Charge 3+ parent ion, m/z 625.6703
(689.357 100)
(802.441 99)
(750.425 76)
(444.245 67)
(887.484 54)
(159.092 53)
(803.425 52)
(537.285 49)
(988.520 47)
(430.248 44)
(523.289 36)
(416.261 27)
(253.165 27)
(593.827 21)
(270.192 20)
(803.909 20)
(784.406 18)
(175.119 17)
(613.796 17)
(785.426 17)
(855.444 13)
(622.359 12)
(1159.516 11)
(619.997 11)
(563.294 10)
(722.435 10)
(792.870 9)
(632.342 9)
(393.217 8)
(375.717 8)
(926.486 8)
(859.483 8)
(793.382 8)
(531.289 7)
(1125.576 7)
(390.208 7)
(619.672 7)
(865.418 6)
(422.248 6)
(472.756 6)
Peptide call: LRPPSAQHWLGTDALGR
Reliability: confident
Other possibilities: n/a
Mods: none; Elemental formula: C83H131N27O23; Monoisotopic mass: 1873.9911 Da; Intensity explained: 70%; Backbone bonds with an ion: 9 of 16; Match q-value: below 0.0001; Species: Paracoccus denitrificans
Annotation:
y1 175.119
y4 416.261
y5 531.289
y6 632.342
y7 689.357
y8 802.441
y9 988.520
y10 1125.576
y10++ 563.294
b2 270.192
b7 750.425
b7++ 375.717
b8 887.484
b8++ 444.245
b9++ 537.285
b10++ 593.827
b2-NH3 253.165
a7 722.435
precursor-H2O+++ 619.672
precursor-NH3+++ 619.997
immonium W 159.092

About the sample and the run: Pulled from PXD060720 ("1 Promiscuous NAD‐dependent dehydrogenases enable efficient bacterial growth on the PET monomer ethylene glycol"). Species: Paracoccus denitrificans SD1. Sample details: material: cells. The digest was prepared with trypsin. The fragmentation method was HCD, and the measurements were made on Orbitrap Exploris 480.